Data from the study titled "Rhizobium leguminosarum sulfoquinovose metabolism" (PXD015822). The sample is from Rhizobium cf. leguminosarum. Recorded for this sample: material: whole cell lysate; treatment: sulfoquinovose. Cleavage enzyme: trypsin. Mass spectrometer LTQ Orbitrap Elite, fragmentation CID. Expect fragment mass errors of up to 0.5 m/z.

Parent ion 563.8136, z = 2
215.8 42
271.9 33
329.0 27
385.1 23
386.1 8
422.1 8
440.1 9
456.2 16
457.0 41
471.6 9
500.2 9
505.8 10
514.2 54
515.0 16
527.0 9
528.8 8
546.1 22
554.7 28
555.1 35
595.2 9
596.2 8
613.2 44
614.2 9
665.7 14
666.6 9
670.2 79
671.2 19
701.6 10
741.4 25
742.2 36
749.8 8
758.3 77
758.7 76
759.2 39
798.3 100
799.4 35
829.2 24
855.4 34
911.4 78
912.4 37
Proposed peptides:
* SQLGAGVELPR (0.99)
Mods: none
Molecular formula: C48H83N15O16
Monoisotopic mass: 1125.6142 Da
Share of listed intensity explained: 67%
Bond coverage: 7 of 10
Order not fixed by the main ion series: S1-Q2, V7-E8, P10-R11
Interpreted peaks: y8 = 798.3 | y6 = 670.2 | y9 = 911.4 | y4 or b6 = 514.2 | y5 = 613.2 | b2 = 215.8 | b5 = 457.0 | y9 isotope = 912.4 | b8 = 742.2 | p-H2O++ = 555.1 | y8 isotope = 799.4 | b9 = 855.4 | y2 = 271.9 | b3 = 329.0 | y7 = 741.4 | y3 = 385.1 | y6 isotope = 671.2 | y9++ = 456.2 | b5-NH3 = 440.1 | b7-H2O or y5-H2O = 595.2 | y5 isotope = 614.2 | b4 = 386.1